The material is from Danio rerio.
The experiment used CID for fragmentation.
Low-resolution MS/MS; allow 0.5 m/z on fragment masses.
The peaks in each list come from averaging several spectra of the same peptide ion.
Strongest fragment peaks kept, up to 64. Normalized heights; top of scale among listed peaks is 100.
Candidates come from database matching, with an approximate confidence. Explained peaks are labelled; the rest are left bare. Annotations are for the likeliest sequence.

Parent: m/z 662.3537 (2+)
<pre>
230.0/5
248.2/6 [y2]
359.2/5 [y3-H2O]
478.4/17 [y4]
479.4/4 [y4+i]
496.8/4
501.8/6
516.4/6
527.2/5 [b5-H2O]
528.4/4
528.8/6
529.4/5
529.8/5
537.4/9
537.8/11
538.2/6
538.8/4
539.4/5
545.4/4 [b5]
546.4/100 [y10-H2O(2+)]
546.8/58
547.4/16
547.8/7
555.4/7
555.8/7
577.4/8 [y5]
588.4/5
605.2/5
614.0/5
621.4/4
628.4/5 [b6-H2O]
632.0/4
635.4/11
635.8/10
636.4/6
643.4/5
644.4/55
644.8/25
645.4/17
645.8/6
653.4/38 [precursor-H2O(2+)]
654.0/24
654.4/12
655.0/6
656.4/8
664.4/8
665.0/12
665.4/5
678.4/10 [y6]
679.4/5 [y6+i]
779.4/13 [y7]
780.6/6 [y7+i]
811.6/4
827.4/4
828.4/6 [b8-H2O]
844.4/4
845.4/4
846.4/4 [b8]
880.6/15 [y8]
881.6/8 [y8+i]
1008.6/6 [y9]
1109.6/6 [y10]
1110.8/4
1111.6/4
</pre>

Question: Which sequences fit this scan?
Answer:
* LTTQTTTVTETK (99%)

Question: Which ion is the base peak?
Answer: m/z 546.4 is identified as y10-H2O(2+), representing the last 10 residues (TQTTTVTETK), charge 2+ after loss of water.